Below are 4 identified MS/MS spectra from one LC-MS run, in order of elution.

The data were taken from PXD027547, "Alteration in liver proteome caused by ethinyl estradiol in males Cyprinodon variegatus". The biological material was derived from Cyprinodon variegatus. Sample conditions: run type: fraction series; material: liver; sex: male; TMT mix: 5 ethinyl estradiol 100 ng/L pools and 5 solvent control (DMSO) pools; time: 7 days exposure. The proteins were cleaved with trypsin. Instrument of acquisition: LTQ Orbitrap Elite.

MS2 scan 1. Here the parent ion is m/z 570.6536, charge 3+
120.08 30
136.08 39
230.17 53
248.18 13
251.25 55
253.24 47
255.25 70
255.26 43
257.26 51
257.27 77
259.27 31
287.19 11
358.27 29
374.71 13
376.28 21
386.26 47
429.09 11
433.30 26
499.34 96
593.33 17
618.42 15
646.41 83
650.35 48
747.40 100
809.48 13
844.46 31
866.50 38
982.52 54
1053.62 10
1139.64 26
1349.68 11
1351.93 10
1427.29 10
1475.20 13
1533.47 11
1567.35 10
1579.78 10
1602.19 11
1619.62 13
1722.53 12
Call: (+229.16)-GVLFYGPPGC(+57.02)GK(+229.16) (confidence 0.99)
Annotation: 120.08 F immonium; 136.08 Y immonium; 230.17 whole tag; 287.19 b1+; 358.27 a2+; 376.28 y1+; 386.26 b2+; 433.30 y2+; 499.34 b3+; 593.33 y3+; 618.42 a4+; 646.41 b4+; 650.35 y4+; 747.40 y5+; 809.48 b5+; 844.46 y6+; 866.50 b6+

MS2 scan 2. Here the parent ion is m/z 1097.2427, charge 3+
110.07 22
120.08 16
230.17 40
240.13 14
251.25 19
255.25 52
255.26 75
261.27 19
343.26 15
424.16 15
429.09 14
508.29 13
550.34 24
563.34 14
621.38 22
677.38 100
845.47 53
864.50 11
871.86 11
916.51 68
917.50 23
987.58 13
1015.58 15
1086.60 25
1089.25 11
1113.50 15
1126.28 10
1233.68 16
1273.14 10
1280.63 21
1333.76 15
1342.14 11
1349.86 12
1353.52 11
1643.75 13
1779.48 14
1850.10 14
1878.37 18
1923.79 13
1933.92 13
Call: (+229.16)-IGYNPAAVAFVPISGWHGDNMLEASSK(+229.16) (confidence 0.90)
Annotation: 110.07 H immonium; 120.08 F immonium; 230.17 whole tag; 240.13 int. PAA; 343.26 b1+; 424.16 int. HGDN; 550.34 y3+; 563.34 b3+; 621.38 y4+; 677.38 b4+; 845.47 b6+; 916.51 b7+; 987.58 a8+; 1015.58 b8+; 1086.60 b9+; 1233.68 b10+; 1280.63 y10+; 1643.75 y13-NH3+

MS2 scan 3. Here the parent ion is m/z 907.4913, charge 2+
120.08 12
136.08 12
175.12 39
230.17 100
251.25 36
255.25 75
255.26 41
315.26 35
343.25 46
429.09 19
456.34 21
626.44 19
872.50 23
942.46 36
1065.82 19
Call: (+229.16)-IIIGMDVAASEFYR (confidence 0.90)
Annotation: 120.08 F immonium; 136.08 Y immonium; 175.12 y1+; 230.17 whole tag; 315.26 a1+; 343.25 b1+; 456.34 b2+; 626.44 b4+; 872.50 b6+; 942.46 y8+

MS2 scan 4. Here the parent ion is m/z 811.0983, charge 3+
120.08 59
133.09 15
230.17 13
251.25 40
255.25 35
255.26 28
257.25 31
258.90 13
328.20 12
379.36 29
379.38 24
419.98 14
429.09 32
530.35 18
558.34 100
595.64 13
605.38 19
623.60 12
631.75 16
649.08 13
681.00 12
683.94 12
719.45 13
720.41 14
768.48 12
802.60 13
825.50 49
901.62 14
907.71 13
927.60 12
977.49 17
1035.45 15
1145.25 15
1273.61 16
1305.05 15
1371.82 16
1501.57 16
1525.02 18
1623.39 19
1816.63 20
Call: (+229.16)-GASLPLGFTFSFPC(+57.02)DQTK(+229.16) (confidence 0.90)
Annotation: 120.08 F immonium; 230.17 whole tag; 530.35 a4+; 558.34 b4+; 605.38 y3+; 768.48 b6+; 825.50 b7+; 977.49 y6+